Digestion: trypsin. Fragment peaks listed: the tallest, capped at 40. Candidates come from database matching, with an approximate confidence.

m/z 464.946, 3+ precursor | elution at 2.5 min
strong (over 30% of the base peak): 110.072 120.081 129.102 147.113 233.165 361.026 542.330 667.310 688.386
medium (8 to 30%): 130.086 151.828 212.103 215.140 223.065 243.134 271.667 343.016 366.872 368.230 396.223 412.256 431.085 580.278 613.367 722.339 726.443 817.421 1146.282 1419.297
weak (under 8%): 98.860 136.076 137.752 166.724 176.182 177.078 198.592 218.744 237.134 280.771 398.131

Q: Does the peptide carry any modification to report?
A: No reportable modification.

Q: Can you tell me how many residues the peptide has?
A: 13 residues in total.

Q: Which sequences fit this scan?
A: KKPDTPLAPNIAK
Est. probability: 99%

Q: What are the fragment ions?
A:
129.102 b2^2
542.330 y5
147.113 y1
613.367 y6
130.086 y1-NH3
396.223 int(LAPN)
412.256 y8^2
271.667 y5^2

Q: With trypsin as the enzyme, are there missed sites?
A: 1, located after K1.

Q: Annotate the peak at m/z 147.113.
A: Assignment for m/z 147.113: y1, i.e. the last residue (K), charge 1+.

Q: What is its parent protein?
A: Carbamoyltransferase (BB468_00600, A0AB36S4B4, Helicobacter pylori), residues 278 to 290 (other genes whose proteins hold it: 1).

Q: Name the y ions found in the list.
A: y1, y5, y6 and y8.